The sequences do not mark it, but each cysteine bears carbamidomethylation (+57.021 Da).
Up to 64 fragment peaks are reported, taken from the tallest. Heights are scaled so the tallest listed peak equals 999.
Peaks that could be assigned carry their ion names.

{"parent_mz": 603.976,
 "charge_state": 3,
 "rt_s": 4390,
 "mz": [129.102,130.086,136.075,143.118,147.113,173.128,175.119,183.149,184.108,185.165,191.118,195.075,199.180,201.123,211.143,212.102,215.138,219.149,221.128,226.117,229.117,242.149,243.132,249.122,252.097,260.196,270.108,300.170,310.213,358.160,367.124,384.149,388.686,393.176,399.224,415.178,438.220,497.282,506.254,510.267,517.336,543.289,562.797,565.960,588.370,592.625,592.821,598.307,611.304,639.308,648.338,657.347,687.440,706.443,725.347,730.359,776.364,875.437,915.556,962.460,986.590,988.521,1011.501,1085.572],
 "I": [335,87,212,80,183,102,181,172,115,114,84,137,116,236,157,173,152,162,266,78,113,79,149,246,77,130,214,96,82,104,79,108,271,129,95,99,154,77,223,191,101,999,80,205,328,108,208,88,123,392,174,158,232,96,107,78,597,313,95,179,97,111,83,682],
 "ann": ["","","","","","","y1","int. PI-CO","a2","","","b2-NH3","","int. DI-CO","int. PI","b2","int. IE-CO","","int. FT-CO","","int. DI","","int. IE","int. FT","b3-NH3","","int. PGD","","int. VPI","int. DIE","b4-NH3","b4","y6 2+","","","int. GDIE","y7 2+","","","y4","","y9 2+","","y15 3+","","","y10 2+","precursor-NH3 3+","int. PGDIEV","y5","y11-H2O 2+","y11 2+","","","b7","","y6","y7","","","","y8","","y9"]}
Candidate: NPGDIEVPIVHEFTSR (0.99)
Modifications: none; Calculated monoisotopic mass: 1808.9057 Da; Cleavages seen: 12 of 15; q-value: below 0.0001; Observed mass: 1808.906 Da; Order not shown by the fragments: G3-D4, F13-S15

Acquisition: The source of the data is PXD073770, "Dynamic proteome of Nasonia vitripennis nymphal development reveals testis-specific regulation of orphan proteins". Sample source (organism): Nasonia vitripennis. The digestion used trypsin. Instrument | Q Exactive HF.